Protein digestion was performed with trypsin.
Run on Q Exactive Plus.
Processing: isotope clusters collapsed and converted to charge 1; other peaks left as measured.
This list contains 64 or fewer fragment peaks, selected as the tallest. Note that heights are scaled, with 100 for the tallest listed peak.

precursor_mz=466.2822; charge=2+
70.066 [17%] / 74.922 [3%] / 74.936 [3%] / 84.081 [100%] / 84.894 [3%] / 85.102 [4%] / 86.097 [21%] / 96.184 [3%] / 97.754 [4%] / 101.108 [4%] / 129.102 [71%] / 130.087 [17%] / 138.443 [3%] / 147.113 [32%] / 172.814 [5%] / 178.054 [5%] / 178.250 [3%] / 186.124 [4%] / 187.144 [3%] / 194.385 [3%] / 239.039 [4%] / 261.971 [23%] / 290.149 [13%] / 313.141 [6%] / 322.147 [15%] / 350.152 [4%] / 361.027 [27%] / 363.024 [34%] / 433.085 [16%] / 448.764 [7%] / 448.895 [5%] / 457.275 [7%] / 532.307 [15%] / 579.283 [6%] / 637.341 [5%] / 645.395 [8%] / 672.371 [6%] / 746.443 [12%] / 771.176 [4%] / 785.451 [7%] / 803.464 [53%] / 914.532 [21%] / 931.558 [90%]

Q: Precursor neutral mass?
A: 930.550 Da; that is (m/z − 1.00728) times 2.

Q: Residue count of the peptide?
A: Length: 9 residues.

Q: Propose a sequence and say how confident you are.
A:
1) KGTIGTNLK, secure, 99%

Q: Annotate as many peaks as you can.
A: 84.081 K-17 immonium; 86.097 L/I immonium; 101.108 a1; 129.102 y1-18; 130.087 y1-17; 147.113 y1; 186.124 b2; 457.275 b5; 532.307 y5; 645.395 y6; 672.371 b7; 746.443 y7; 785.451 b8; 803.464 y8; 931.558 parent

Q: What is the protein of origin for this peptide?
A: DUF4861 domain-containing protein (SAMN05444388_11263, A0A1M5TVU9), residues 287 to 295.

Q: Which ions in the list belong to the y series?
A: y1, y5, y6, y7 and y8.

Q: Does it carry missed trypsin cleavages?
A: The chain stayed uncut after K1, which makes 1.